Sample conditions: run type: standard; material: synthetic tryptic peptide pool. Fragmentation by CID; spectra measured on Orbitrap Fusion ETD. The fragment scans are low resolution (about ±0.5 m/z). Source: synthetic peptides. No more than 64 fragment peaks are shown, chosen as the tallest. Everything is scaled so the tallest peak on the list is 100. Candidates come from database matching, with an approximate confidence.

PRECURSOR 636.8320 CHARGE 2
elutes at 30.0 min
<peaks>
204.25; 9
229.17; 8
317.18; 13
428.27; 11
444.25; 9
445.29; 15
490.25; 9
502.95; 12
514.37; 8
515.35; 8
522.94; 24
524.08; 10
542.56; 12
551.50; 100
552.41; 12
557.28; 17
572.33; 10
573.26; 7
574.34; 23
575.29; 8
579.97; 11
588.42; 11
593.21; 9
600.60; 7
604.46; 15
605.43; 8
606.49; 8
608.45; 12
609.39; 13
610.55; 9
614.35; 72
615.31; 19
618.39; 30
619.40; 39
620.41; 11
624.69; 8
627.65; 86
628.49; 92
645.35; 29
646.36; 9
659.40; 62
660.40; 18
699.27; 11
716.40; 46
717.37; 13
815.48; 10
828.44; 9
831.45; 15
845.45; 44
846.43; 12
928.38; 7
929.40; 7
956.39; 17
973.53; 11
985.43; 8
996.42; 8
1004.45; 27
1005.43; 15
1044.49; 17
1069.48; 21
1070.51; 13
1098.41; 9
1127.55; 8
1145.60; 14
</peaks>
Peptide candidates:
#1 IDAQEAAEQLGK	0.90
Explained intensity: 38% | Backbone bonds with an ion: 9 of 11 | Observed mass: 1271.649 Da | Termini: one end was not made by the enzyme | Order not fixed by the main ion series: I1-D2, G11-K12
Peaks accounted for: y2 (204.25), y3 (317.18), y4 (445.29), y5 (574.34), y6 (645.35), y7 (716.40), y8 (845.45), y9 (973.53), y10 (1044.49), y10(2+) (522.94), b2 (229.17), b4 (428.27), b5 (557.28), b7 (699.27), b9 (956.39), b10 (1069.48), a9 (928.38), b8 or y8-NH3 (828.44), prec-H2O(2+) (627.65), y5 isotope (575.29), y6 isotope (646.36), y7 isotope (717.37), y8 isotope (846.43), b10 isotope (1070.51)